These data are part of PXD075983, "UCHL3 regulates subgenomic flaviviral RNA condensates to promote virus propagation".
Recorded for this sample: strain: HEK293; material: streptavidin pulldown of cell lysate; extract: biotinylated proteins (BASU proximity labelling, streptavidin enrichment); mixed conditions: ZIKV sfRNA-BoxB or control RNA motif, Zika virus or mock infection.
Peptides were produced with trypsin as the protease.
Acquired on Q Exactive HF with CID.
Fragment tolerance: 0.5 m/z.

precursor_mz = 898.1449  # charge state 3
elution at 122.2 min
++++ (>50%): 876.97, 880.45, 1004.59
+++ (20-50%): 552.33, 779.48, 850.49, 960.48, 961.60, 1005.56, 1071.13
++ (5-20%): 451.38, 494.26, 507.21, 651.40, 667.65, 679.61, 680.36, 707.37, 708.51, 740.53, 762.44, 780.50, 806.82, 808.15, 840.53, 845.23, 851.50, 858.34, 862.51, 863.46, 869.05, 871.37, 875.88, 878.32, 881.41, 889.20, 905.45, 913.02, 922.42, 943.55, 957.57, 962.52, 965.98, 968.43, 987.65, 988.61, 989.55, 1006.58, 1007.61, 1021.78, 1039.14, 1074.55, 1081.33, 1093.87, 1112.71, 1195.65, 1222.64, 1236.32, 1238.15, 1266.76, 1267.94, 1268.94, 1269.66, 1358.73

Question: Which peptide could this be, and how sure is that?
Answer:
  [+304.2071]-SDM[+15.9949]NTVLNYIFSHAQVTK[+304.2071] [0.99]

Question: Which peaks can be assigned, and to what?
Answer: [(451.38, "y1"), (507.21, "b2"), (552.33, "y2"), (651.40, "y3"), (740.53, "y10-H2O++"), (762.44, "y4-NH3"), (779.48, "y4"), (780.50, "y4 isotope"), (806.82, "y11++"), (850.49, "y5"), (851.50, "y5 isotope"), (922.42, "b13++"), (957.57, "b14++"), (968.43, "b6"), (987.65, "y6"), (988.61, "y6 isotope"), (1021.78, "b15++"), (1071.13, "b16++"), (1074.55, "y7"), (1093.87, "y16++"), (1112.71, "b17-H2O++"), (1195.65, "b8"), (1358.73, "b9")]

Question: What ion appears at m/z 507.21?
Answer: That peak, m/z 507.21, is b2: the first 2 residues (SD), charge 1+.